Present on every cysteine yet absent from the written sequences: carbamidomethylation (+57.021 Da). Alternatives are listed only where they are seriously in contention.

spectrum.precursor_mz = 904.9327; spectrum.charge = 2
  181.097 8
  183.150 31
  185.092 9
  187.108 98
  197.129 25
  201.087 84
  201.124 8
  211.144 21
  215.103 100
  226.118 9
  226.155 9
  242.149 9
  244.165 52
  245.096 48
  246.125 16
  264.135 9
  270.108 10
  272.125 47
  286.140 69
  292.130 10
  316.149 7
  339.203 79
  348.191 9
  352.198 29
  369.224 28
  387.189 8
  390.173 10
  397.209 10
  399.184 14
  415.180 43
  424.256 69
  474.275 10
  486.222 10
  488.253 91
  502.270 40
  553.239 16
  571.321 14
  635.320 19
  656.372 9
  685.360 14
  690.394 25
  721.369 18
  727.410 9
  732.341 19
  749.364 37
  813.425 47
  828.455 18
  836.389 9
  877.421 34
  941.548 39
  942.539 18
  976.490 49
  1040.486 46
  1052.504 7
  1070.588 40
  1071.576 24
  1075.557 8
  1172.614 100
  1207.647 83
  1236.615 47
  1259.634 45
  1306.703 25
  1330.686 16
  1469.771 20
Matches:
1. DVAEASPVYGANFPM[Oxidation]PK | near certain
Modifications: oxidation on M15 | Formula: C81H121N19O26S | Theoretical neutral mass: 1807.8451 Da | Mass error: +3.2 ppm | Backbone bonds with an ion: 11 of 16 | Source protein: 40S ribosomal protein S26 (LMXM_28_0540, E9AZL5) | Precursor neutral mass: 1807.851 Da
Fragment annotation: a2 187.108, b2 215.103, y2-H2O 226.155, y2 244.165, int AEA 272.125, b3 286.140, int YGA 292.130, a4 387.189, b4 415.180, y4-CH4SO 424.256, b5 486.222, y4 488.253, y5-CH4SO 571.321, y5 635.320, y6-NH3 732.341, y6 749.364, y8-CH4SO 813.425, y8 877.421, y9-CH4SO 976.490, y9 1040.486, y10-CH4SO 1075.557, y11-CH4SO 1172.614, y11 1236.615, y12-CH4SO 1259.634, y13-CH4SO 1330.686

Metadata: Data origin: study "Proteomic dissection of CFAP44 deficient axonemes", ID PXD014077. The sample was obtained from Leishmania mexicana MHOM/GT/2001/U1103. Sample details: strain: MHOM/GT/2001/U1103 Cas9 T7; material: flagellar skeletons (axonemes) of promastigotes; genotype: parental (Cas9 T7); extract: detergent- and salt-insoluble flagellar skeleton fraction. Protease for the digest: trypsin. The mass spectrometer used was Q Exactive, with HCD as the fragmentation method.